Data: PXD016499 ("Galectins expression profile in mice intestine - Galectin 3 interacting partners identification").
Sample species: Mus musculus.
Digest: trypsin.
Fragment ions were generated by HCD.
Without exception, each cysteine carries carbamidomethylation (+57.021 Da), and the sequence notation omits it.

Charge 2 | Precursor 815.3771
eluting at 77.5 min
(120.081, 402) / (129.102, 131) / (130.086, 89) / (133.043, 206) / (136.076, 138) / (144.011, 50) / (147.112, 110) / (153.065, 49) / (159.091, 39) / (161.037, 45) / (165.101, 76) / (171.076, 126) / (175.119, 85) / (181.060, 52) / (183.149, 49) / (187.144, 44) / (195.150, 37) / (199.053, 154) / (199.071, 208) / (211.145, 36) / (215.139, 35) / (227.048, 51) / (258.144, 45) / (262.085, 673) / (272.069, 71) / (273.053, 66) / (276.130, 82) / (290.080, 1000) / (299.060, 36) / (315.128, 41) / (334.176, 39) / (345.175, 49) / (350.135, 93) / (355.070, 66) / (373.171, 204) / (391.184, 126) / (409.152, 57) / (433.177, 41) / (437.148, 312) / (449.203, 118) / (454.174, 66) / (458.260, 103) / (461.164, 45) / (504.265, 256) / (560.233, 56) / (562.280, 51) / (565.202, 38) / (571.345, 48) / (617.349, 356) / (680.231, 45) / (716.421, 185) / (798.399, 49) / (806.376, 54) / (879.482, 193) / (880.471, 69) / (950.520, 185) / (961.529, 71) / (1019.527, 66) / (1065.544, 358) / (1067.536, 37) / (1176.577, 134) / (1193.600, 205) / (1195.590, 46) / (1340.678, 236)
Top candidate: CEFQDAYVLLS(fo)EK [90%]
Mods: formylation on S11
Formula: C72H108N16O25S
Calculated monoisotopic mass: 1628.7392 Da
Precursor error: +0.3 ppm
Bond coverage: 10 of 12
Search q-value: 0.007
Taxon: Mus musculus
Observed mass: 1628.740 Da
Order taken from the database: C1-E2, S11-E12
What each peak is:
(120.081, 402) "imm. F" / (129.102, 131) "y1-H2O" / (130.086, 89) "y1-NH3" / (133.043, 206) "a1" / (136.076, 138) "imm. Y" / (144.011, 50) "?" / (147.112, 110) "y1" / (153.065, 49) "?" / (159.091, 39) "?" / (161.037, 45) "?" / (165.101, 76) "?" / (171.076, 126) "?" / (175.119, 85) "?" / (181.060, 52) "?" / (183.149, 49) "?" / (187.144, 44) "?" / (195.150, 37) "?" / (199.053, 154) "?" / (199.071, 208) "?" / (211.145, 36) "?" / (215.139, 35) "?" / (227.048, 51) "?" / (258.144, 45) "y2-H2O" / (262.085, 673) "a2" / (272.069, 71) "b2-H2O" / (273.053, 66) "?" / (276.130, 82) "?" / (290.080, 1000) "b2" / (299.060, 36) "?" / (315.128, 41) "internal-QDA" / (334.176, 39) "internal-AYV" / (345.175, 49) "?" / (350.135, 93) "internal-DAY" / (355.070, 66) "?" / (373.171, 204) "y3-H2O" / (391.184, 126) "y3" / (409.152, 57) "a3" / (433.177, 41) "?" / (437.148, 312) "b3" / (449.203, 118) "internal-DAYV" / (454.174, 66) "?" / (458.260, 103) "?" / (461.164, 45) "?" / (504.265, 256) "y4" / (560.233, 56) "?" / (562.280, 51) "?" / (565.202, 38) "b4" / (571.345, 48) "?" / (617.349, 356) "y5" / (680.231, 45) "b5" / (716.421, 185) "y6" / (798.399, 49) "?" / (806.376, 54) "prec-H2O(2+)" / (879.482, 193) "y7" / (880.471, 69) "?" / (950.520, 185) "y8" / (961.529, 71) "?" / (1019.527, 66) "?" / (1065.544, 358) "y9" / (1067.536, 37) "?" / (1176.577, 134) "y10-NH3" / (1193.600, 205) "y10" / (1195.590, 46) "?" / (1340.678, 236) "y11"